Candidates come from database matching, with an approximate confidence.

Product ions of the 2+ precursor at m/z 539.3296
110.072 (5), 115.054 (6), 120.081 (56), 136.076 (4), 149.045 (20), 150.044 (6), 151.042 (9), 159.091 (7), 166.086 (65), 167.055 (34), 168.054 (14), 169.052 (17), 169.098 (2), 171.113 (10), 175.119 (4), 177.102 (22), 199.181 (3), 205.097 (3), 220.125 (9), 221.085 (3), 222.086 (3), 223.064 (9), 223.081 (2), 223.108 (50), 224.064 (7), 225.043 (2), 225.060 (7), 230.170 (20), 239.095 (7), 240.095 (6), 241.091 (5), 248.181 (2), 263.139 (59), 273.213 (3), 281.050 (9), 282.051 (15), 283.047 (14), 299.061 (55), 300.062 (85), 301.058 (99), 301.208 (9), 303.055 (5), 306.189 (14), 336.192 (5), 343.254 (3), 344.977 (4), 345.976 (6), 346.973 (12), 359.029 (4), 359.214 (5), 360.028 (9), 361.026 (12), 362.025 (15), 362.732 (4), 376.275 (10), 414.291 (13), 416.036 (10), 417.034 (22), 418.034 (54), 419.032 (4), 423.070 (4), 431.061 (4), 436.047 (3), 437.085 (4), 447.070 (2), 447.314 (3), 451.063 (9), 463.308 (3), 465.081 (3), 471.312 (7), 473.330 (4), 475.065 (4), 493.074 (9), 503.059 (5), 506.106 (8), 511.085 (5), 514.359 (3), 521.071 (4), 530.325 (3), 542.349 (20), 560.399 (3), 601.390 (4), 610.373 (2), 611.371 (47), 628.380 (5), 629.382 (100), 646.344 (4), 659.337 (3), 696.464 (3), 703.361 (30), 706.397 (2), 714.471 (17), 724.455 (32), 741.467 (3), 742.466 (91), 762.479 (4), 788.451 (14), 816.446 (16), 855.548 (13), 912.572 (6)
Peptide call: (+229.16)-AIGASLIGF [99%]
Formula: C48[13C]4H85N10[15N]O13; Monoisotopic mass: 1076.6433 Da; Precursor mass error: +1.3 ppm; Backbone bonds with an ion: 8 of 8; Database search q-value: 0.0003; From protein: N-(5'-phosphoribosyl)anthranilate isomerase (trpF, A0A6P1ZNW3); Neutral mass: 1076.645 Da; Termini: one end was not made by the enzyme
Peak assignments:
| m/z | ion |
|---|---|
| 629.382 | b5+ |
| 742.466 | b6+ |
| 166.086 | y1+ |
| 120.081 | immonium F |
| 223.108 | y2+ |
| 611.371 | b5-H2O+ |
| 724.455 | b6-H2O+ |
| 230.170 | whole tag |
| 542.349 | b4+ |
| 714.471 | a6+ |
| 414.291 | b2+ |
| 855.548 | b7+ |
| 301.208 | b1+ |
| 471.312 | b3+ |
| 912.572 | b8+ |
| 336.192 | y3+ |
| 601.390 | a5+ |
| 530.325 | parent-H2O++ |
| 514.359 | a4+ |
| 273.213 | a1+ |
| 205.097 | y2-H2O+ |

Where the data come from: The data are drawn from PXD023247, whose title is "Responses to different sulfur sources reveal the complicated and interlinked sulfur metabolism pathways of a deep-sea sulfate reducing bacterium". Taxonomy: Oceanidesulfovibrio marinus. Sample conditions: run type: fraction series; strain: CS1; material: cells. The sample was digested using trypsin. The instrument was Q Exactive Plus, and the fragmentation method was HCD.